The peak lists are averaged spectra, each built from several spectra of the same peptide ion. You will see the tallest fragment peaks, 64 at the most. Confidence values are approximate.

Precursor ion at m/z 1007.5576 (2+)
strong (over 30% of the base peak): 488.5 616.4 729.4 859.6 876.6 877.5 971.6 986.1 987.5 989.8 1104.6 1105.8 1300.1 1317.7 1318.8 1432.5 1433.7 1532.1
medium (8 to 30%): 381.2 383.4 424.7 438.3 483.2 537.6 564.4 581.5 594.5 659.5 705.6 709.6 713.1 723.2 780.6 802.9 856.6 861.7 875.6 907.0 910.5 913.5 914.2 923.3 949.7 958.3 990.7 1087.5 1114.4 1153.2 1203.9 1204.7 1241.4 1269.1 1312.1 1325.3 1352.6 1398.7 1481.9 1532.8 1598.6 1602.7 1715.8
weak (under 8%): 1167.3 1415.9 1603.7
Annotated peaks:
488.5	y4
616.4	y5
729.4	y6
876.6	y7
1104.6	y9
1203.9	y10
1317.7	y11
659.5	y11^2
1432.5	y12
1532.1	y13
1602.7	y14
1715.8	y15
483.2	b5
910.5	b9
1398.7	b13
1087.5	y9-17
1415.9	y12-17
564.4	b6-18
877.5	y7 iso1
1318.8	y11 iso1
1433.7	y12 iso1
1603.7	y14 iso1
Suggested sequence: GIQLAVDNVVEFLQANKR (99%)
Explained intensity: 51%; From protein: Heat shock protein 60, mitochondrial (hsp60, Q09864); Stretches of unproven order: G1-Q3, V10-E11, A15-R18

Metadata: organism=Schizosaccharomyces pombe. Fragmentation was carried out by CID. Fragment masses are of low resolution, good to about 0.5 m/z.